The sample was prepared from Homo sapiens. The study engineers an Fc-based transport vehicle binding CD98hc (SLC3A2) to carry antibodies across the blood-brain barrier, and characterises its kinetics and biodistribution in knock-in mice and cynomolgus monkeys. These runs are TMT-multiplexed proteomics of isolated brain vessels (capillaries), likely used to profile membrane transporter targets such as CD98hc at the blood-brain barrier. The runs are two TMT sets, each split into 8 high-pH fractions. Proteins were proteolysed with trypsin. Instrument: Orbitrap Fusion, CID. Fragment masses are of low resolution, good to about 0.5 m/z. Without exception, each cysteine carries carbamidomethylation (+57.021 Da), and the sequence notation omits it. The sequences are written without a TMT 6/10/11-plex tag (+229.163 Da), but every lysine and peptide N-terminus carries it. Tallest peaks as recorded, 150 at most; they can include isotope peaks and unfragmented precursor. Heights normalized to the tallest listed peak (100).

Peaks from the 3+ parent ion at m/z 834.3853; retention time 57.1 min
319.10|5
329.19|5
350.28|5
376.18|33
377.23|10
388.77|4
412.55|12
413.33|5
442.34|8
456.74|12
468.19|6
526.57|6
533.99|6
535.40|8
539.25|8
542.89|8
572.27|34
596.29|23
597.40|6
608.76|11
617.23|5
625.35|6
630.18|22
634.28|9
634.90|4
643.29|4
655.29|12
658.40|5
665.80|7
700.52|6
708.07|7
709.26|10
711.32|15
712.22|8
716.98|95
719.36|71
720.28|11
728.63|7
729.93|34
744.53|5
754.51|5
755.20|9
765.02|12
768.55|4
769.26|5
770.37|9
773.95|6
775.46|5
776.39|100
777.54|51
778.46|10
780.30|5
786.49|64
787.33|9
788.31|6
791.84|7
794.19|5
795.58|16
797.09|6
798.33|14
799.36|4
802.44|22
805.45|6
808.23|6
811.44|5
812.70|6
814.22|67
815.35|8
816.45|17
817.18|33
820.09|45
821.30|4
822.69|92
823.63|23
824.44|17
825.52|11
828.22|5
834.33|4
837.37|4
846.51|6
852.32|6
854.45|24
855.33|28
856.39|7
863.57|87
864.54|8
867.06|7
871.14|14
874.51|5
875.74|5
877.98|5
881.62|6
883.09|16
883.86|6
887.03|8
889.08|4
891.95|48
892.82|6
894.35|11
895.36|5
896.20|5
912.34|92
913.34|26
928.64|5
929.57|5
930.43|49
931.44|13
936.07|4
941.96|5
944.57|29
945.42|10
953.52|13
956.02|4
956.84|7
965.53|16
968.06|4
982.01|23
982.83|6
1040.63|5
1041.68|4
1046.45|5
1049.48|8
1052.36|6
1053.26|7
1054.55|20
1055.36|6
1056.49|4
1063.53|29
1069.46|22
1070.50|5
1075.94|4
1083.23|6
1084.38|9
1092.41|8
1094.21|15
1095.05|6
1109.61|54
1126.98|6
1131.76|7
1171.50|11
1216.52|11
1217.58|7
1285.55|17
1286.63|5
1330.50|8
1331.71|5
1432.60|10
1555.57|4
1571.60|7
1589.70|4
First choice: GGGGNFGPGPGSNFR[Deamidated]GGSDGYGSGR - probable
Mods: citrullination on R15
Theoretical neutral mass: 2500.1319 Da
Precursor mass error: +0.9 ppm
Explained intensity: 56%
Cleavages seen: 16 of 24
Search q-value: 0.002
Protein match: Heterogeneous nuclear ribonucleoproteins A2/B1 (HNRNPA2B1, P22626)
Measured neutral mass: 2500.134 Da
Residues whose order the peaks leave open: G1-N5, P8-G9, P10-G11, S23-R25
Peak assignments:
319.10 → y3
376.18 → y4
377.23 → y4 isotope
539.25 → y5
572.27 → b5
596.29 → y6
597.40 → y6 isotope
608.76 → y12^2+
634.28 → b13-H2O^2+
665.80 → y13^2+
709.26 → y14^2+
711.32 → y7
712.22 → y7 isotope
716.98 → b14^2+
719.36 → b6
720.28 → b6 isotope
776.39 → b7
777.54 → b7 isotope
780.30 → y8-H2O
786.49 → y16^2+
795.58 → b15^2+
798.33 → y8
799.36 → y8 isotope
837.37 → y9-H2O
854.45 → y18-H2O^2+
855.33 → y9
863.57 → y18^2+
887.03 → b18-H2O^2+
891.95 → y19^2+
894.35 → y10-H2O
912.34 → y10
913.34 → y10 isotope
930.43 → b9
931.44 → b9 isotope
944.57 → b19-H2O^2+
953.52 → b19^2+
965.53 → y20^2+
982.01 → b20^2+
1054.55 → b21-H2O^2+
1063.53 → b21^2+
1069.46 → y11
1070.50 → y11 isotope
1084.38 → b11
1171.50 → b12
1216.52 → y12
1217.58 → y12 isotope
1285.55 → b13
1286.63 → b13 isotope
1330.50 → y13
1432.60 → b14
1571.60 → y16
1589.70 → b15